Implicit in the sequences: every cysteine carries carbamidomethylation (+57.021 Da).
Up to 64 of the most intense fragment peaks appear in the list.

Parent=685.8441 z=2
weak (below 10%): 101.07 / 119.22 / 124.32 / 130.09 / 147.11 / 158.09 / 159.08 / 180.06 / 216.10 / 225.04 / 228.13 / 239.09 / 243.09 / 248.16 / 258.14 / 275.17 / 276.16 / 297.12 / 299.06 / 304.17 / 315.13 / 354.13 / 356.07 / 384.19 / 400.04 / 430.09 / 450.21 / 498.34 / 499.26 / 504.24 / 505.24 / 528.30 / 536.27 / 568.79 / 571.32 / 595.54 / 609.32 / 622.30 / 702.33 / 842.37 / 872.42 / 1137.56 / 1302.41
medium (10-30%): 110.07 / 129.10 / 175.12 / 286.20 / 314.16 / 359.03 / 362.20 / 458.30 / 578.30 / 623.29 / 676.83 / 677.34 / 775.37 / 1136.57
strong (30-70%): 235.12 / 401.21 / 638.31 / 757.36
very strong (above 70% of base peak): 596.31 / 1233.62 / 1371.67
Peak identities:
101.07  immonium Q
110.07  immonium H
129.10  y1-H2O
130.09  y1-NH3
147.11  y1
216.10  internal-SQ
235.12  b2
258.14  y2-NH3
275.17  y2
314.16  b3-H2O
362.20  y3
450.21  internal-PHSQ
499.26  y4
505.24  b9 2+
568.79  y10 2+
578.30  y5-H2O
596.31  y5
638.31  internal-PPSLQD
676.83  precursor-H2O 2+
677.34  precursor-NH3 2+
757.36  b7-H2O
775.37  b7
872.42  b8
1136.57  y10
1233.62  y11
Sequences that fit:
#1 HPPSLQDPHSQK | 99%
PTMs: none; Precursor mass error: -0.2 ppm; Share of listed intensity explained: 60%; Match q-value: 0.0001; From protein: Uncharacterized protein tnxba isoform X1 (tnxba, A0AC58HJB9); Species: Danio rerio

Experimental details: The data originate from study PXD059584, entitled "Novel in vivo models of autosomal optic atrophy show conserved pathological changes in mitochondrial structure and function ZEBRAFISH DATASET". Sample: Danio rerio. Experimental condition: material: larval heads. The digesting enzyme was trypsin. MS/MS acquired on Q Exactive. Note that fragments of known charge are reported as if singly charged.